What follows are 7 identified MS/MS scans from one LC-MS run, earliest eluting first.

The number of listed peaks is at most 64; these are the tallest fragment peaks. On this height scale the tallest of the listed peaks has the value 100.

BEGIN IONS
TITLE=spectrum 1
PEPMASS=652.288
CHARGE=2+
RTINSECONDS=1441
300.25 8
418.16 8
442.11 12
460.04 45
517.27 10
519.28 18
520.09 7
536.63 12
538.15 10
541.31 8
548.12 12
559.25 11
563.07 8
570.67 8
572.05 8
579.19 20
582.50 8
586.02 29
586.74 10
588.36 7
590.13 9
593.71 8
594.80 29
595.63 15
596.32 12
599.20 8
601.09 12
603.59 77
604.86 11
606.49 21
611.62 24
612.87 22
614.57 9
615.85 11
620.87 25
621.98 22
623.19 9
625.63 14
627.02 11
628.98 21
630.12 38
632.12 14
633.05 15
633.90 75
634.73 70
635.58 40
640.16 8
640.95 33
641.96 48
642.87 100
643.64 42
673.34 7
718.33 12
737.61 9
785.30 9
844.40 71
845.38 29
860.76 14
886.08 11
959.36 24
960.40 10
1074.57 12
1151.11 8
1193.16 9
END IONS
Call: DGGDDPDITN(+0.98)GVK (95%)
Calculated monoisotopic mass: 1302.5576 Da
Backbone bonds with an ion: 7 of 12
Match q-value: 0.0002
Stretches of unproven order: P6-D7, N10-K13
Peak annotations:
418.16	y4
442.11	b5-H2O
460.04	b5
519.28	y5
520.09	y5 isotope
594.80	y12^2+
632.12	y6
642.87	precursor-H2O^2+
785.30	b8
844.40	y8
845.38	y8 isotope
959.36	y9
960.40	y9 isotope
1074.57	y10

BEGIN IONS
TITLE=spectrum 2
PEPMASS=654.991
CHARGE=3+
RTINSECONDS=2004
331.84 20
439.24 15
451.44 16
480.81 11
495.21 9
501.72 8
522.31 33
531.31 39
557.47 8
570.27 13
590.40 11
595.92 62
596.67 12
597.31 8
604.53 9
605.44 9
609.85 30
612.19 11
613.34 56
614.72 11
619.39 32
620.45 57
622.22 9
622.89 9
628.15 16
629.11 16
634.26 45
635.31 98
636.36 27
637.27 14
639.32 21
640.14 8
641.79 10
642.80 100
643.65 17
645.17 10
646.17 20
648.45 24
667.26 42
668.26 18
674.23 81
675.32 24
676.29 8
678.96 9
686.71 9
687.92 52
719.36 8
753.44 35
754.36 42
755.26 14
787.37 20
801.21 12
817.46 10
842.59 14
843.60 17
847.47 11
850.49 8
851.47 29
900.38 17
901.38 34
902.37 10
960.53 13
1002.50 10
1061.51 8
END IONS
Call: FITEVEQITFSGDYANK selected as M+1 (99%)
Calculated monoisotopic mass: 1960.9418 Da
Backbone bonds with an ion: 9 of 16
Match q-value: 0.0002
Stretches of unproven order: F1-T3, E4-V5, G12-D13, Y14-K17
Peak annotations:
451.44	y8^2+
480.81	b8^2+
495.21	y4
501.72	y9^2+
522.31	b9-H2O^2+
531.31	b9^2+
590.40	b5
595.92	b10-H2O^2+
622.22	y11^2+
648.45	b11^2+
667.26	y6
668.26	y6 isotope
686.71	y12^2+
719.36	b6
754.36	y7
755.26	y7 isotope
801.21	y14^2+
842.59	b15-H2O^2+ or y15-H2O^2+
847.47	b7
851.47	y15^2+ or b15^2+
901.38	y8
902.37	y8 isotope
960.53	b8
1002.50	y9
1061.51	b9

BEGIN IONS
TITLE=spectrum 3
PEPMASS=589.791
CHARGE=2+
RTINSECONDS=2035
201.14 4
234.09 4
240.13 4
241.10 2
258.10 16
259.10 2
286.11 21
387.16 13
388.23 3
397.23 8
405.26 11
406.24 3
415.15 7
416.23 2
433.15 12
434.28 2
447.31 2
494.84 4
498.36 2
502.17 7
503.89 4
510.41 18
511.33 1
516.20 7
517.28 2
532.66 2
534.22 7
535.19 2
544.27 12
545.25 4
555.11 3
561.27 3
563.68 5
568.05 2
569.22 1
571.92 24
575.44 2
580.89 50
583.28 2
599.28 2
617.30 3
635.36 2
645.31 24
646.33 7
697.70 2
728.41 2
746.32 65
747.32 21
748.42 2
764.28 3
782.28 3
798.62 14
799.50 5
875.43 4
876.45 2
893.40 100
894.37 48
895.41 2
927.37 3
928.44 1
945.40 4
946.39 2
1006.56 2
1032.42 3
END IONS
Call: GN(+0.98)LFTTFYSK (98%)
Calculated monoisotopic mass: 1177.5655 Da
Backbone bonds with an ion: 9 of 9
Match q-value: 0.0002
Stretches of unproven order: none
Peak annotations:
234.09	y2
258.10	a3
286.11	b3
397.23	y3
405.26	a4
415.15	b4-H2O
433.15	b4
434.28	b4 isotope
447.31	y7^2+
503.89	y8^2+
516.20	b5-H2O
534.22	b5
535.19	b5 isotope
544.27	y4
545.25	y4 isotope
561.27	y9^2+
580.89	precursor-H2O^2+
617.30	b6-H2O
635.36	b6
645.31	y5
646.33	y5 isotope
746.32	y6
747.32	y6 isotope
764.28	b7-H2O
782.28	b7
875.43	y7-H2O
893.40	y7
894.37	y7 isotope
927.37	b8-H2O
945.40	b8
946.39	b8 isotope
1032.42	b9

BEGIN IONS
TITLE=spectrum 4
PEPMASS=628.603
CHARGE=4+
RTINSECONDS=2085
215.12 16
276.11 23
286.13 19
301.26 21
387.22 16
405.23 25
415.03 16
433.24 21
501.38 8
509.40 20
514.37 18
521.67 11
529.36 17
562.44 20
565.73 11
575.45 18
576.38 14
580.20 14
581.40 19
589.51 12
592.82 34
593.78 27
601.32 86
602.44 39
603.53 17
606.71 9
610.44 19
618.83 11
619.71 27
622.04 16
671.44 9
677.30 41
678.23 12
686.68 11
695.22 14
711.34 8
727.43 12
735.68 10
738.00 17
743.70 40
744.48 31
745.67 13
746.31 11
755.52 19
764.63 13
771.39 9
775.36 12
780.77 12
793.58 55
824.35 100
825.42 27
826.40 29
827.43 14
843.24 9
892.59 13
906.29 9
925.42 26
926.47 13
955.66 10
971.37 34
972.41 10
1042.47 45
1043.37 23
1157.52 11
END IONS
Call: GIEKAVEVVVDELKANSKPVETR selected as M+1 (99%)
Calculated monoisotopic mass: 2509.3752 Da
Backbone bonds with an ion: 11 of 22
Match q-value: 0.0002
Stretches of unproven order: G1-K4, A5-E7, L13-K14, A15-K18, P19-V20, T22-R23
Peak annotations:
276.11	y2
301.26	y5^2+
405.23	y3
501.38	y9^2+
601.32	y5
602.44	y5 isotope
622.04	y11^2+
677.30	y12-H2O^2+
686.68	y12^2+
711.34	y6-H2O
727.43	b7
743.70	y13^2+
755.52	b14^2+
793.58	y14^2+
826.40	b8
827.43	b8 isotope
843.24	y15^2+
892.59	y16^2+
925.42	b9
926.47	b9 isotope
955.66	b18^2+
1042.47	y19^2+

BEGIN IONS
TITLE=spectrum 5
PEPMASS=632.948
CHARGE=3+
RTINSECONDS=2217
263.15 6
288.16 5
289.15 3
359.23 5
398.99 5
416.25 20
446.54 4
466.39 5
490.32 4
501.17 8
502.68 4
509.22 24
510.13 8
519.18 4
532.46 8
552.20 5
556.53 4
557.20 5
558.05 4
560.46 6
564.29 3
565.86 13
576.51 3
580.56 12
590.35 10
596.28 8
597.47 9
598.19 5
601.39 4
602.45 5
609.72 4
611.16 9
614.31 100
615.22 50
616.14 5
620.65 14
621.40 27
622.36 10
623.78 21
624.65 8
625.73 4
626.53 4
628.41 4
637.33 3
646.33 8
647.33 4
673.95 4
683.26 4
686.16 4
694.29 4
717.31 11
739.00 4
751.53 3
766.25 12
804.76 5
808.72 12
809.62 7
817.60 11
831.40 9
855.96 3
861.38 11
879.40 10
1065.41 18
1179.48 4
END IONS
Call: DFDMQELWNANEDIR selected as M+1 (99%)
Calculated monoisotopic mass: 1894.8156 Da
Backbone bonds with an ion: 9 of 14
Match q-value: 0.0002
Stretches of unproven order: D1-F2, D3-M4, N11-D13, I14-R15
Peak annotations:
263.15	b2
288.16	y2
359.23	y6^2+
416.25	y7^2+
509.22	b4 or y8^2+
565.86	y9^2+
590.35	b9^2+
621.40	y10-H2O^2+
637.33	b5
646.33	y5
647.33	y5 isotope
694.29	y11^2+
717.31	y6
766.25	b6
817.60	y13^2+
831.40	y7
861.38	b14^2+ or b7-H2O
879.40	b7
1065.41	b8
1179.48	b9

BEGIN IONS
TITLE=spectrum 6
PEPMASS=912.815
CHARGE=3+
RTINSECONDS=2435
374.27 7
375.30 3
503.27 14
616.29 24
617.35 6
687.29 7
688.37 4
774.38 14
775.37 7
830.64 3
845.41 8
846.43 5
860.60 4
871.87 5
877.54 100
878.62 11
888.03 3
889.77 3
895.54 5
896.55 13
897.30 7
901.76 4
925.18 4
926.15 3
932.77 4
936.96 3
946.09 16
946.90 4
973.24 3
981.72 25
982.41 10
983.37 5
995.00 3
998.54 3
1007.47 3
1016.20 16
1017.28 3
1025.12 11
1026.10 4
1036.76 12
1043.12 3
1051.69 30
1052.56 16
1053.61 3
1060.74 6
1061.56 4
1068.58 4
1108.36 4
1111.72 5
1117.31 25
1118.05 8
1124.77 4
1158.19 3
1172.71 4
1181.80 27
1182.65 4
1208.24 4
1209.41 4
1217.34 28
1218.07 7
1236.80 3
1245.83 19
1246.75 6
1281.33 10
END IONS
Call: IADTLGLTALVEAHDAAEVASALEAGAR selected as M+1 (90%)
Calculated monoisotopic mass: 2734.4137 Da
Backbone bonds with an ion: 12 of 27
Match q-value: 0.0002
Stretches of unproven order: I1-L5, G6-V11, E12-E18
Peak annotations:
374.27	y4
503.27	y5
616.29	y6
617.35	y6 isotope
687.29	y7
688.37	y7 isotope
774.38	y8
775.37	y8 isotope
845.41	y9
846.43	y9 isotope
896.55	b18^2+
946.09	b19^2+
981.72	b20^2+
1016.20	b21-H2O^2+
1025.12	b21^2+
1051.69	b22-H2O^2+
1060.74	b22^2+
1068.58	b11
1111.72	y23^2+
1117.31	b23^2+
1181.80	b24^2+
1217.34	b25^2+
1245.83	b26^2+
1281.33	b27^2+

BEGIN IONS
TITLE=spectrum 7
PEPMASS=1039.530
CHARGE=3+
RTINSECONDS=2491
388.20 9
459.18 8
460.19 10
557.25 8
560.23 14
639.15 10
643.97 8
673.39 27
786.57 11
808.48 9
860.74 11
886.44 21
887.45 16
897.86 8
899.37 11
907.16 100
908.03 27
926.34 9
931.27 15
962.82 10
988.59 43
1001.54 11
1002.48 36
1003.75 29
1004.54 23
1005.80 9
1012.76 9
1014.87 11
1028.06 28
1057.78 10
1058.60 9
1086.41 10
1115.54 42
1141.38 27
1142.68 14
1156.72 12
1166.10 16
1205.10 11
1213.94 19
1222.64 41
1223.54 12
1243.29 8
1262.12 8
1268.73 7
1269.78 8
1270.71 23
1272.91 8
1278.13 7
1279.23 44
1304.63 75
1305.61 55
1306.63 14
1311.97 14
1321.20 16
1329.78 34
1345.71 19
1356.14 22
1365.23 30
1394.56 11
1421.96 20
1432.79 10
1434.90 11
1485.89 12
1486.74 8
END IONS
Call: TEVVEHFGELYPEQLN(+0.98)DIDTILTALQK (95%)
Calculated monoisotopic mass: 3115.5601 Da
Backbone bonds with an ion: 14 of 26
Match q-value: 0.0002
Stretches of unproven order: T1-V3, V4-G8, E9-L10, P12-L15, N16-D17, D19-T20
Peak annotations:
388.20	y3
459.18	y4
560.23	y5
643.97	b11-H2O^2+
673.39	y6
786.57	y7
886.44	b15^2+
899.37	b8
907.16	y16^2+
988.59	y17^2+
1001.54	b17^2+
1002.48	y9
1057.78	b18^2+
1115.54	y10
1141.38	b10
1166.10	b20^2+
1222.64	b21^2+
1279.23	b22^2+
1304.63	b11
1305.61	b11 isotope
1329.78	b23^2+
1345.71	y12
1356.14	b24-H2O^2+
1365.23	b24^2+
1394.56	y24^2+
1421.96	b25^2+
1485.89	b26^2+

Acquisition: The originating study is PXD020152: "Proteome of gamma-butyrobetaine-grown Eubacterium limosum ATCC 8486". The sample was prepared from Eubacterium limosum. The sample: strain: ATCC 8486; genome: CP019962.1; material: cells; treatment: gamma-butyrobetaine as growth substrate; dose: 50 mM; medium: defined anaerobic low salt medium. Digestion protease: trypsin. What were the spectra measured on? Orbitrap Fusion. Fragments were measured at unit resolution, so match them within 0.5 m/z.